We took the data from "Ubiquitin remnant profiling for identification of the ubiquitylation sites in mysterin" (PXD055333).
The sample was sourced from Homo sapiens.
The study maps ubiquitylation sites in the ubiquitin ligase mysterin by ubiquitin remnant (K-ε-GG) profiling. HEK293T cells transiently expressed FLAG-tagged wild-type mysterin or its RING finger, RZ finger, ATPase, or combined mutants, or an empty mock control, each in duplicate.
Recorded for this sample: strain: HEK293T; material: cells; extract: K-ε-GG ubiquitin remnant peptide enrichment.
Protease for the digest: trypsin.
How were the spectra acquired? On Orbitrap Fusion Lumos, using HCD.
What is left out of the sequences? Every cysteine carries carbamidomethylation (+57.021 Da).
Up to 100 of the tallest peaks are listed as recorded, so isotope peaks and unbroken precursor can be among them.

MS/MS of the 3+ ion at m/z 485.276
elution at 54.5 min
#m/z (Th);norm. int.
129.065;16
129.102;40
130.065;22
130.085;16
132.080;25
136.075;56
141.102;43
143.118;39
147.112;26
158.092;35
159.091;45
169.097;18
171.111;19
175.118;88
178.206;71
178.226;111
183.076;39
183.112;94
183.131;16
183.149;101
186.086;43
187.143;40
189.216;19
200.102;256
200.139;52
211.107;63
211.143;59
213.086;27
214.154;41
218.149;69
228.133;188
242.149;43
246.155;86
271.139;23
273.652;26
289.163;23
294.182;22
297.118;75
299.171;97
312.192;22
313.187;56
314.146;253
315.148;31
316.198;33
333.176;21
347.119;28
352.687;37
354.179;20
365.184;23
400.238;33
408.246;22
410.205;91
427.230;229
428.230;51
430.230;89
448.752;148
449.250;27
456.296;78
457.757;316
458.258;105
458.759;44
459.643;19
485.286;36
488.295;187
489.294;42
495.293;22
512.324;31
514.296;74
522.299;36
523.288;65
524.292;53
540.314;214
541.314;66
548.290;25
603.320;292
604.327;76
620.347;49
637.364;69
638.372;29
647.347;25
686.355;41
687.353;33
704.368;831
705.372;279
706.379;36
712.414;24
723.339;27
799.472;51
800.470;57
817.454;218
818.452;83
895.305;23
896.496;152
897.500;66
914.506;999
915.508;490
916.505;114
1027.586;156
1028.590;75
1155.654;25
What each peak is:
175.12: y1
246.16: y2
488.30: y3
603.32: y4
704.37: y5
352.69: y5²⁺
817.45: y6
914.51: y7
457.76: y7²⁺
1027.59: y8
514.30: y8²⁺
1155.65: y9
228.13: b2
299.17: b3
427.23: b4
540.31: b5
637.36: b6
158.09: y1-NH3
686.36: y5-H2O
896.50: y7-H2O
448.75: y7-H2O²⁺
211.11: b2-NH3
410.21: b4-NH3
522.30: b5-H2O
523.29: b5-NH3
620.35: b6-NH3
200.14: a2
183.15: internal-LP-CO
186.09: internal-NA
200.10: internal-AQ
211.14: internal-LP
214.15: internal-QL-CO
242.15: internal-QL
294.18: internal-PLT-H2O
312.19: internal-PLT
313.19: internal-AQL
314.15: internal-NAQ
315.15: internal-NAQ M+1
428.23: b4 M+1
449.25: y7-H2O²⁺ M+1
458.26: y7²⁺ M+1
458.76: y7²⁺ M+2
489.29: y3 M+1
541.31: b5 M+1
604.33: y4 M+1
638.37: b6 M+1
687.35: y5-H2O M+1
705.37: y5 M+1
706.38: y5 M+2
818.45: y6 M+1
897.50: y7-H2O M+1
915.51: y7 M+1
916.51: y7 M+2
1028.59: y8 M+1
ID: INAQLPLTDK(gg)AR
Est. probability: 0.99
Close rivals: none
Modifications: a diglycine remnant of ubiquitin on K10
Elemental formula: C62H108N20O20
Calculated monoisotopic mass: 1452.8049 Da
Matched intensity: 81%
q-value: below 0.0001
Taxon: Homo sapiens
Observed mass: 1452.806 Da
Order taken from the database: I1-N2